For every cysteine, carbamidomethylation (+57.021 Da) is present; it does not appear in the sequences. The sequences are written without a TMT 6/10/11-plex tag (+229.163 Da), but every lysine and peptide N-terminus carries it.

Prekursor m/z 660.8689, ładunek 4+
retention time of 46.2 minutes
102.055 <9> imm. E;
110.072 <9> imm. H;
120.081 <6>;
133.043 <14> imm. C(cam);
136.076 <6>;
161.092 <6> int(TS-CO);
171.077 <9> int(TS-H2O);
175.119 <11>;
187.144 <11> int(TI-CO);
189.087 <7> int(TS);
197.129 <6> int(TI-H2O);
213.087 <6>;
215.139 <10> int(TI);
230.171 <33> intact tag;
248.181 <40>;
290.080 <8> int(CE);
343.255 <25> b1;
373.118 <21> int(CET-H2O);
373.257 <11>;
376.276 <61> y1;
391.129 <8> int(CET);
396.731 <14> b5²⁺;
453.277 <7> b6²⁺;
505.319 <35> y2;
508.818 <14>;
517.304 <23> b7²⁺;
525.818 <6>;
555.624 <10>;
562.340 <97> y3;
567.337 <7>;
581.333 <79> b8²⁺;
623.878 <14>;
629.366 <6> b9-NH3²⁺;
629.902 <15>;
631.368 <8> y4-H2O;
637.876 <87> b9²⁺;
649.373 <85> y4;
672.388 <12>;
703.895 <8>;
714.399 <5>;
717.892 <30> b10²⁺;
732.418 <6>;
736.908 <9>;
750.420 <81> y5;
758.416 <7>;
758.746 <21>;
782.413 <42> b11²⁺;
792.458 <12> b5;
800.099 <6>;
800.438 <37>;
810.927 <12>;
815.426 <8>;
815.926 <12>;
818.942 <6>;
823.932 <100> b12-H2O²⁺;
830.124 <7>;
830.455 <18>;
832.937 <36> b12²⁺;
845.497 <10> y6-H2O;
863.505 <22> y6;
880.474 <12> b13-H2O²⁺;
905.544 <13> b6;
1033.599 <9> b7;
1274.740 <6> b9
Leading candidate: IPQSHIQQICETILTSGEK (99%)
PTMs: only the fixed ones | Chemical formula: C109[13C]8H196N28[15N]2O36S | Calculated monoisotopic mass: 2639.4358 Da | Intensity explained: 77% | Cleavages seen: 15 of 18 | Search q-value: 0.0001 | Protein: Glutathione S-transferase LANCL1 (Lancl1, Q9QX69) | Residues: 174-192 | Species: Rattus norvegicus | Neutral mass: 2639.446 Da

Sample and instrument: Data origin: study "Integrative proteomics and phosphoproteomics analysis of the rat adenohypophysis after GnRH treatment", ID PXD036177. Organism(s): Rattus norvegicus. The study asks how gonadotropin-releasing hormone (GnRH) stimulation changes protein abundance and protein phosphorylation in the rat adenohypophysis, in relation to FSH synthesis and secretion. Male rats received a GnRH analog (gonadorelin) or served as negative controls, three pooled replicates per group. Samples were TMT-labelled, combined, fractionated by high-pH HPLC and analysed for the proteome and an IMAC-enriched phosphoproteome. Conditions of this sample: material: adenohypophysis; multiplexed conditions: negative control and GnRH (gonadorelin) treated. Proteins were digested with trypsin. Instrument used: Q Exactive HF. Fragmentation used: HCD.